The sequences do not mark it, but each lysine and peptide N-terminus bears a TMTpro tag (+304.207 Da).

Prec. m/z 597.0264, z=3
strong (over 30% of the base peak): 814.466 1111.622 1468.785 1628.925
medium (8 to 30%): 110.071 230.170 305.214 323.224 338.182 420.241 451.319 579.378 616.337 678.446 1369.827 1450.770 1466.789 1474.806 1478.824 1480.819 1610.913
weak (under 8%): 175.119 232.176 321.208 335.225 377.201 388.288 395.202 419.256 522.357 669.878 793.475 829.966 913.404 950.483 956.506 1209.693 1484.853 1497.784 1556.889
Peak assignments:
y1+: 451.319
y2+: 522.357
y3+: 579.378
y4+: 678.446
y5+: 793.475
y8+: 1369.827
b1+: 420.241
b5+: 1111.622
b8++: 669.878
cleaved tag: 305.214
Likeliest peptide: DSGKDVGAK
Probability correct: 99%
Modified residues: only the fixed ones
Monoisotopic mass: 1788.0563 Da
Mass error: +0.6 ppm
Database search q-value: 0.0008
Protein match: Phenylalanine--tRNA ligase beta subunit (Farsb, Q9WUA2)
Location: 484-492
Neutral mass: 1788.057 Da
Residues whose order the peaks leave open: S2-K4

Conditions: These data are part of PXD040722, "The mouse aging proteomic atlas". The sample was taken from Mus musculus. Conditions of this sample: strain: C57BL/6J; genotype: wild type; mixed in run: ages 6, 15, 24 and 30 months. Cleavage enzyme: trypsin. MS/MS acquired on Orbitrap Fusion Lumos.